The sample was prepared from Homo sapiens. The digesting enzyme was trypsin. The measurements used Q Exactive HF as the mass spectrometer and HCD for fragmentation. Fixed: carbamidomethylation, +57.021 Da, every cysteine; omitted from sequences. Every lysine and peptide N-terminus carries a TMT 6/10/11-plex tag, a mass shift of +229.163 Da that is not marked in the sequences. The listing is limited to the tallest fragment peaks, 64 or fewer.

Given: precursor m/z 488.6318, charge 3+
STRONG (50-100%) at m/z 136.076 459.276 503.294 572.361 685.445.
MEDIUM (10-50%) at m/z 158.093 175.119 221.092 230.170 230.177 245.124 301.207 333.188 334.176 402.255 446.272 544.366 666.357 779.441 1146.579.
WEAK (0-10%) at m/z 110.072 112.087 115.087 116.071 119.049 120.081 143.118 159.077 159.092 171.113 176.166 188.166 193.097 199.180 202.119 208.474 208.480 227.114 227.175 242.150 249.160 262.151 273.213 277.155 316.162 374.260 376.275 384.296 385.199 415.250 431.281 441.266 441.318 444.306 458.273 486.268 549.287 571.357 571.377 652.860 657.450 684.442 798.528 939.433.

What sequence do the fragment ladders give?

The 3+ precursor ion, m/z 488.6318, has neutral mass 1462.874 Da.

Reading the y ions from the C-terminus, with water plus a proton (19.018) as the start:
y1 175.119: +156.101 = R
y2 262.151: +87.032 = S
y3 333.188: +71.037 = A
y4 446.272: +113.084 = L/I
y5 503.294: +57.022 = G
y6 666.357: +163.063 = Y
y7 779.441: +113.084 = L/I
Subtracting the last y ion from MH+: 684.44 = an unread stretch

b ladder from the N-terminus, baseline proton = 1.007:
b1 301.207: +300.200 = A with the terminal +229.16
b2 402.255: +101.048 = T
b3 459.276: +57.021 = G
b4 572.361: +113.085 = L/I
b5 685.445: +113.084 = L/I
b6 798.528: +113.083 = L/I

The peptide ATGILLYGLASR is the match, with a theoretical mass of 1462.871 Da. These steps cannot tell L from I.

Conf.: 0.99
Identified fragments:
mz,ion
112.087,imm(R-NH3)
136.076,imm(Y)
143.118,int. GI-CO
158.093,y1-NH3
159.077,int. TG
171.113,int. GI
175.119,y1
193.097,int. YG-CO
199.180,int. IL-CO
221.092,int. YG
227.175,int. IL
230.170,tag ion
242.150,int. GLA
245.124,y2-NH3
249.160,int. LY-CO
262.151,y2
273.213,a1
277.155,int. LY
301.207,b1
316.162,y3-NH3
333.188,y3
334.176,int. LYG
374.260,a2
402.255,b2
431.281,a3
441.266,b3-H2O
446.272,y4
459.276,b3
486.268,y5-NH3
503.294,y5
544.366,a4
572.361,b4
657.450,a5
666.357,y6
685.445,b5
779.441,y7
798.528,b6